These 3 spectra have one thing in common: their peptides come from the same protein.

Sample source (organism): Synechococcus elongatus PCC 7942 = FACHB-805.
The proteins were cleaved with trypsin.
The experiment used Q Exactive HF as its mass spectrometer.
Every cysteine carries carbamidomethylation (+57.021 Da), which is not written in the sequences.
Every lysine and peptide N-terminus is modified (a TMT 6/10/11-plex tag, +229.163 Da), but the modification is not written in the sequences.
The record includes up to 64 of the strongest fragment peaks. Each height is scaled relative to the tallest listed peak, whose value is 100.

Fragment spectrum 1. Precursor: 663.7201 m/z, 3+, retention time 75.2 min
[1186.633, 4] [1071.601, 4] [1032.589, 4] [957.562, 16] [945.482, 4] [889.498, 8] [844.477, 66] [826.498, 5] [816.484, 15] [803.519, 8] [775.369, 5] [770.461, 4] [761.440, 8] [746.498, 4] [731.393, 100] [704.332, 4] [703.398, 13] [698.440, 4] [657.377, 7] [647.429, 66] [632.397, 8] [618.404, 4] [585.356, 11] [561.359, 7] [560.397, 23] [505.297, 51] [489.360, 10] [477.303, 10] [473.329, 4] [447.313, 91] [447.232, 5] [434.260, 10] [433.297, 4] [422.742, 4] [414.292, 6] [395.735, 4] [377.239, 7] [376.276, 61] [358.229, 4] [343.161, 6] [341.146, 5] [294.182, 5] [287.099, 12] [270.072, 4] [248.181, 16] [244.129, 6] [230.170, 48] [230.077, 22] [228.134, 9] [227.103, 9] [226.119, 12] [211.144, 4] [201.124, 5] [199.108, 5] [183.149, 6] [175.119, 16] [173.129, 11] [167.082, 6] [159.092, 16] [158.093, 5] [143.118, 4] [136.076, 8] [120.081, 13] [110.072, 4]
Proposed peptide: FGAPEIINDGVSIAK, confident, 99%
Interpreted peaks:
| m/z | ion |
|---|---|
| 731.393 | b5 |
| 447.313 | y2 |
| 647.429 | y4 |
| 844.477 | b6 |
| 376.276 | y1 |
| 505.297 | b3 |
| 230.170 | tag ion |
| 560.397 | y3 |
| 230.077 | int. ND |
| 957.562 | b7 |
| 816.484 | a6 |
| 703.398 | a5 |
| 120.081 | F immonium |
| 226.119 | int. GAP |
| 287.099 | int. NDG |
| 173.129 | int. SI-CO |
| 477.303 | a3 |
| 434.260 | b2 |
| 228.134 | int. IN |
| 227.103 | int. PE |
| 803.519 | y6 |
| 377.239 | b1 |
| 244.129 | int. GVS |
| 343.161 | int. IND |
| 199.108 | int. PE-CO |
| 201.124 | int. SI |
| 746.498 | y5 |
| 1032.589 | y8 |
| 1186.633 | b9 |
| 1071.601 | b8 |

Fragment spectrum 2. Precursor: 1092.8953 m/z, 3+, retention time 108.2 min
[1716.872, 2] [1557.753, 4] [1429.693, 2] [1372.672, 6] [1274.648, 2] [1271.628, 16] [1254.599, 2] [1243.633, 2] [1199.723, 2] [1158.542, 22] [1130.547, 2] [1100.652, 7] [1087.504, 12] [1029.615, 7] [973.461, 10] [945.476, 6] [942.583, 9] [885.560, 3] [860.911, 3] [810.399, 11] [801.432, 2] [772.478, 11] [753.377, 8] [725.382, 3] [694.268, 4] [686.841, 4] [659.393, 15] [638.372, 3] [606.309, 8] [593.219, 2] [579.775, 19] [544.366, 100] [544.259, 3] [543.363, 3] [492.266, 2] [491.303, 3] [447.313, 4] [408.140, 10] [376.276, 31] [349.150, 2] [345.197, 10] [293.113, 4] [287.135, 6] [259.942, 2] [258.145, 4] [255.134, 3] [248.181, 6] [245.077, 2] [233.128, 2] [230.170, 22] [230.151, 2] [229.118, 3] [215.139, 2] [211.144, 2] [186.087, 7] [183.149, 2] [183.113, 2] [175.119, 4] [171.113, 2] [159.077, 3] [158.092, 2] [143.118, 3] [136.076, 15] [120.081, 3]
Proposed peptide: DFNFGYNALTGQYEDLVASGILDPAK, confident, 99%
Interpreted peaks:
| m/z | ion |
|---|---|
| 544.366 | y3 |
| 376.276 | y1 |
| 230.170 | tag ion |
| 1158.542 | b8 |
| 1271.628 | b9 |
| 659.393 | y4 |
| 136.076 | Y immonium |
| 1087.504 | b7 |
| 810.399 | b5 |
| 772.478 | y5 |
| 973.461 | b6 |
| 345.197 | b1 |
| 408.140 | int. YED |
| 942.583 | y7 |
| 606.309 | b3 |
| 753.377 | b4 |
| 1029.615 | y8 |
| 1100.652 | y9 |
| 186.087 | int. NA |
| 1372.672 | b10 |
| 287.135 | int. TGQ |
| 258.145 | int. VAS |
| 447.313 | y2 |
| 293.113 | int. YE |
| 1557.753 | b12 |
| 885.560 | y6 |
| 725.382 | a4 |
| 229.118 | int. DL |
| 120.081 | F immonium |
| 143.118 | int. VA-CO |
| 159.077 | int. TG |
| 1199.723 | y10 |
| 1130.547 | a8 |
| 492.266 | b2 |
| 171.113 | int. VA |
| 245.077 | int. ED |
| 1254.599 | b9-NH3 |
| 1429.693 | b11 |
| 349.150 | int. YNA |
| 215.139 | int. LT |
| 158.092 | int. NA-CO |
| 1243.633 | a9 |

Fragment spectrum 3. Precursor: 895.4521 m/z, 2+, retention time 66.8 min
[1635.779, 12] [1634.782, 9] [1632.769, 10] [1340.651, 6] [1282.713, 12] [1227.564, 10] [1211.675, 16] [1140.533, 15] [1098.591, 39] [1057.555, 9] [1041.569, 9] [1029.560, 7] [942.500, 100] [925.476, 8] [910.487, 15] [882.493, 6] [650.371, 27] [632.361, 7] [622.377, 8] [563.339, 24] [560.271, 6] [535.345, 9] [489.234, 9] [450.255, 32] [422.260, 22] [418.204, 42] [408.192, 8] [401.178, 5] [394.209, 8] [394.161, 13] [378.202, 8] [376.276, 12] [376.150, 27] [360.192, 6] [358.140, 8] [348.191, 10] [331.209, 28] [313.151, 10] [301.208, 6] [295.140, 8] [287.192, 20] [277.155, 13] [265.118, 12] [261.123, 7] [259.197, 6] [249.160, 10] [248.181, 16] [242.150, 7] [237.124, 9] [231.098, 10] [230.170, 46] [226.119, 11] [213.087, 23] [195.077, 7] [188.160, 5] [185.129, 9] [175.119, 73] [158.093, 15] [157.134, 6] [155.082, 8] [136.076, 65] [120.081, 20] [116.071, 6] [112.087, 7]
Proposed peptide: GYLSPYFVTDQDR, confident, 99%
Interpreted peaks:
| m/z | ion |
|---|---|
| 175.119 | y1 |
| 136.076 | Y immonium |
| 230.170 | tag ion |
| 418.204 | y3 |
| 450.255 | b2 |
| 650.371 | b4 |
| 563.339 | b3 |
| 422.260 | a2 |
| 120.081 | F immonium |
| 287.192 | b1 |
| 158.093 | y1-NH3 |
| 910.487 | b6 |
| 1140.533 | y9 |
| 277.155 | int. YL |
| 1227.564 | y10 |
| 348.191 | int. FVT |
| 249.160 | int. YL-CO |
| 1057.555 | b7 |
| 535.345 | a3 |
| 408.192 | int. PYF |
| 622.377 | a4 |
| 112.087 | R-NH3 immonium |
| 632.361 | b4-H2O |
| 261.123 | int. PY |
| 1029.560 | a7 |
| 1340.651 | y11 |
| 259.197 | a1 |
| 882.493 | a6 |
| 401.178 | y3-NH3 |

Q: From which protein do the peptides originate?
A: Chaperonin GroEL 2 (groEL2, Q5N3T6, Synechococcus sp.).

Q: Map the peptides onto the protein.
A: FGAPEIINDGVSIAK (43-57), GYLSPYFVTDQDR (197-209), DFNFGYNALTGQYEDLVASGILDPAK (474-499).

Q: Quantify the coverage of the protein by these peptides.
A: 10% of the sequence (54 out of 555 residues).